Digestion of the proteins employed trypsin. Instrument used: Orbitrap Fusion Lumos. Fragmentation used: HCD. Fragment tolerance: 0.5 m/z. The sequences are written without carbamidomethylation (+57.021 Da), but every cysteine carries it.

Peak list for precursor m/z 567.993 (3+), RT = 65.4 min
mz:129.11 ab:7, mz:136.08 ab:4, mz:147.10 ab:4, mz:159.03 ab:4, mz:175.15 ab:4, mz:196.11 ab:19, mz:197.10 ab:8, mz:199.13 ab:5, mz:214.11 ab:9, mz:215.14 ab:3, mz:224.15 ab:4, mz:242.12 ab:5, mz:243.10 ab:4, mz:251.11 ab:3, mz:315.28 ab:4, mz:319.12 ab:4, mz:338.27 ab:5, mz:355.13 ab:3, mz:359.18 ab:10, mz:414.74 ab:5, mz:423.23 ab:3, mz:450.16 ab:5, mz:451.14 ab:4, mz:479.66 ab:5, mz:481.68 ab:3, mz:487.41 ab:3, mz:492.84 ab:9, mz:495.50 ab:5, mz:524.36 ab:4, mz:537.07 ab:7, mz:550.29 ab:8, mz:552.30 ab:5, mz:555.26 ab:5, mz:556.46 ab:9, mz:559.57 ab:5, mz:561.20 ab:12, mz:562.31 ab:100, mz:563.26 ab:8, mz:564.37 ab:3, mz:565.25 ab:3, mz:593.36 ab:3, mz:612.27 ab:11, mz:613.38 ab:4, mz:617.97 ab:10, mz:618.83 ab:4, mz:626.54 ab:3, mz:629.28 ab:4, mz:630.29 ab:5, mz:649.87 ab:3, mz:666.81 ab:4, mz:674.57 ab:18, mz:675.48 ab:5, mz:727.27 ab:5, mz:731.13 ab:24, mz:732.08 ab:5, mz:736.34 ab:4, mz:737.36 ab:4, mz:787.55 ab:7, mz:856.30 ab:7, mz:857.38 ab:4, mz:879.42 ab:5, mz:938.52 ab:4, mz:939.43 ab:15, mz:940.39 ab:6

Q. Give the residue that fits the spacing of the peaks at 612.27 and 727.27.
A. The gap equals 115.00 and corresponds to aspartate (D), which has a residue mass of 115.03.

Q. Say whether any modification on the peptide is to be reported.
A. No, none to report.

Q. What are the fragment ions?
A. 562.31 [p-H2O^3]; 731.13 [y13^2]; 674.57 [y12^2]; 561.20 [y10^2]; 612.27 [y6]; 359.18 [y3]; 617.97 [y11^2]; 214.11 [a2]; 492.84 [y9^2]; 787.55 [y14^2]; 856.30 [y8]; 242.12 [b2]; 555.26 [y5]; 727.27 [y7]; 175.15 [y1]; 857.38 [y8 iso1]; 613.38 [y6 iso1]

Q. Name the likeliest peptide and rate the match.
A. QLILLHKEDGPVPSR
Certainty: confident, 99%
Could also be: nothing close

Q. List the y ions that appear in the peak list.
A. y1, y3, y5, y6, y7, y8, y9, y10, y11, y12, y13 and y14.